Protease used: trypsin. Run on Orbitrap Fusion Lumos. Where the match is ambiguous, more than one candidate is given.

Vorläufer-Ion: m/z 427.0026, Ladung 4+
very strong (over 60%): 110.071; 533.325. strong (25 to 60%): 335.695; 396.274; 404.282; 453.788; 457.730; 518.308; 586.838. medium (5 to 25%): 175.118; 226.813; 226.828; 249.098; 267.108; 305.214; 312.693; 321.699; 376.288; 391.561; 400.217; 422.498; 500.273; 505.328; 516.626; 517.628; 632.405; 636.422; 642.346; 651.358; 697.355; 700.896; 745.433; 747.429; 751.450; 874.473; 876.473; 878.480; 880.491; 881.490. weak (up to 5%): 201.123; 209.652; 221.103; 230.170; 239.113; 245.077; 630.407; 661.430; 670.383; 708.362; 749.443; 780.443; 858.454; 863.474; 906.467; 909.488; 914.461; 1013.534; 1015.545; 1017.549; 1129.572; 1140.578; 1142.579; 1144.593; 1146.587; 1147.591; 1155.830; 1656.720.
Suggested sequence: (tmtpro)-VEHEDIAK(tmtpro)R
How sure: high, 99%
Not ruled out: none
PTMs: a TMTpro tag on the N-terminus and a TMTpro tag on K8 | Elemental formula: C62[13C]14H127N17[15N]4O22 | Calculated monoisotopic mass: 1703.9816 Da | Error: -0.2 ppm
Fragment assignments:
110.071,Imm-H
175.118,y1+
239.113,int(EH-CO)
245.077,int(ED)
249.098,int(EH-H2O)
267.108,int(EH)
305.214,intact tag
335.695,b3++
376.288,a1+
391.561,y7+++
396.274,y4++
400.217,b4++
404.282,b1+
422.498,prec-H2O++++
453.788,y5++
457.730,b5++
505.328,a2+
518.308,y6++
533.325,b2+
586.838,y7++
651.358,y8++
661.430,y3-NH3+
670.383,b3+
914.461,b5+